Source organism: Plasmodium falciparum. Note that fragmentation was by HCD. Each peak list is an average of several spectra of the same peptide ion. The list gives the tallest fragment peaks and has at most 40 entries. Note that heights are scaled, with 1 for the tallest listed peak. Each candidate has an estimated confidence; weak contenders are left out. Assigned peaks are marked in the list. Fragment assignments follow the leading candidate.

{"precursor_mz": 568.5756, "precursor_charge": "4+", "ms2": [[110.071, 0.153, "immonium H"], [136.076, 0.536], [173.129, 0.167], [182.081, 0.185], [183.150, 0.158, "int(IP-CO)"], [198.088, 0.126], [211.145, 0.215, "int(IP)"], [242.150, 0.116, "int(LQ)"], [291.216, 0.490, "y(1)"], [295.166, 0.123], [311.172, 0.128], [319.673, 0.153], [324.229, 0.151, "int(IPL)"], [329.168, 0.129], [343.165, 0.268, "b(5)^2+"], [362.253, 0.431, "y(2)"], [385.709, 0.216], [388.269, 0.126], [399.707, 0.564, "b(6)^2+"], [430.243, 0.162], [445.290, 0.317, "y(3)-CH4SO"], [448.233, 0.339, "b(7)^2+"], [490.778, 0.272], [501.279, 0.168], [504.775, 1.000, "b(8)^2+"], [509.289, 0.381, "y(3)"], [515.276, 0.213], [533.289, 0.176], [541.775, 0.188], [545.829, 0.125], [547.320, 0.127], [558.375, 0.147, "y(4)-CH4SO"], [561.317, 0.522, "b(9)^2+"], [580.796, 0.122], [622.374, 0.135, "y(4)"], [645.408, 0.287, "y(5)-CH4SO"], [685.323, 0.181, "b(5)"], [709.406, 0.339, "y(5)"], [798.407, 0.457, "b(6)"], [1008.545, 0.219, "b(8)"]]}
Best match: (+144.10)-SVHGC(+57.02)IPLILQSLSLM(+15.99)AK(+144.10) - confident
Chemical formula: C95[13C]6H175N25[15N]2O27S2 | Bond coverage: 10 of 17